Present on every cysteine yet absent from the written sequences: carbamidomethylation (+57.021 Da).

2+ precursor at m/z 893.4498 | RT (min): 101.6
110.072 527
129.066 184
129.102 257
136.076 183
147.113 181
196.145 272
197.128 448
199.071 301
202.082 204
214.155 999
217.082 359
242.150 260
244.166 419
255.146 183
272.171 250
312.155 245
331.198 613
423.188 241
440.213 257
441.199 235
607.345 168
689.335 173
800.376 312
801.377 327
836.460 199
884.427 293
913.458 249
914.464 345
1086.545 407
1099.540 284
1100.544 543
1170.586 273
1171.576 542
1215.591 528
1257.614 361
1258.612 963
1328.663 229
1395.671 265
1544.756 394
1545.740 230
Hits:
- QISEIESYTQYISPK: near certain
Chemical formula: C80H124N18O28 | Calculated mass: 1784.8832 Da | Error: +1.0 ppm | Intensity explained: 45% | Bonds covered: 9 of 14 | Protein match: Cell wall-associated hydrolase (HCBAA847_0974, A0AAI8MNL4) | Protein positions: 214-228 | Precursor neutral mass: 1784.885 Da
Peaks accounted for: {"214.16": "a2", "331.20": "y3", "1215.59": "y10", "244.17": "y2", "1086.55": "y9", "1544.76": "y13", "217.08": "internal SE", "199.07": "internal SE-H2O", "242.15": "b2", "440.21": "b4-H2O", "129.10": "y1-H2O", "312.16": "b3-NH3", "441.20": "b4-NH3", "1328.66": "y11", "836.46": "y7", "136.08": "Y immonium", "147.11": "y1", "607.35": "y5"}
Likely interfering peptide: NSSTHSAWLSFMYPR/2 at m/z 892.42, with b2 202.08, y2 272.17, y6 800.38, y7 913.46, y8 1099.54, y10 1257.61

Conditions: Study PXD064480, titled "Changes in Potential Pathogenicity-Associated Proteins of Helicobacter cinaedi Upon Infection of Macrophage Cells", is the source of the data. The sample analysed here came from Helicobacter cinaedi CCUG 18818 = ATCC BAA-847. Experimental condition: strain: ATCC BAA-847. Protein cleavage by trypsin. For these measurements the instrument was Q Exactive HF.